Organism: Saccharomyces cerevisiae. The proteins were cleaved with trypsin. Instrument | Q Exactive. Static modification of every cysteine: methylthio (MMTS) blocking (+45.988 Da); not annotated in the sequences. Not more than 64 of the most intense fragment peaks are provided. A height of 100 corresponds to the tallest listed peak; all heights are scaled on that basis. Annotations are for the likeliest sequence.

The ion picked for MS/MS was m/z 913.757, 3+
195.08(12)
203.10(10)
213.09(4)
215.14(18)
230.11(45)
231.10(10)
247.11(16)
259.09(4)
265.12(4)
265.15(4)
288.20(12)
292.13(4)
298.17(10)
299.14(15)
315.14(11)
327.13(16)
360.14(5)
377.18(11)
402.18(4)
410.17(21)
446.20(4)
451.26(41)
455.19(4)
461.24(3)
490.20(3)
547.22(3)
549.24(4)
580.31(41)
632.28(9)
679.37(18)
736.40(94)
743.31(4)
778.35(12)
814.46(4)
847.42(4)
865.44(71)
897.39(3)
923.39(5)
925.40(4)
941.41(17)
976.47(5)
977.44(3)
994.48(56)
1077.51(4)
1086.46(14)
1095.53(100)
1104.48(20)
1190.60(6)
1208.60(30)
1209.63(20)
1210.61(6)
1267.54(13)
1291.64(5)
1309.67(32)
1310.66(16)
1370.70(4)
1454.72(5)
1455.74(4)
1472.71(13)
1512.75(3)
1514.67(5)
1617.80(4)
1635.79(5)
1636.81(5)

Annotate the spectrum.
288.20 y2, 451.26 y3, 580.31 y4, 679.37 y5, 736.40 y6, 865.44 y7, 994.48 y8, 1095.53 y9, 1208.60 y10, 1472.71 y12, 1635.79 y13, 230.11 b2, 377.18 b3, 778.35 b6, 941.41 b7, 1104.48 b8, 1267.54 b9, 847.42 y7-H2O, 976.47 y8-H2O, 1077.51 y9-H2O, 1190.60 y10-H2O, 1291.64 y11-H2O, 1454.72 y12-H2O, 213.09 b2-NH3, 446.20 b4-H2O, 632.28 b5-H2O, 923.39 b7-H2O, 1086.46 b8-H2O, 203.10 internal TE-CO, 215.14 internal TL, 231.10 internal TE, 247.11 internal YT-H2O, 259.09 internal EE, 265.12 internal YT, 292.13 internal QY, 299.14 internal YY-CO, 315.14 internal WQ, 327.13 internal YY, 360.14 internal TEE, 402.18 internal SWQ, 455.19 internal QYY, 490.20 internal YYY

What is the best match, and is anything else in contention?
TQFSWQYYYYTLTEEGVEYLR (99%)

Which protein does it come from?
Small ribosomal subunit protein eS10A (RPS10A, Q08745), residues 57 to 77; it is shared, with other genes numbering 1.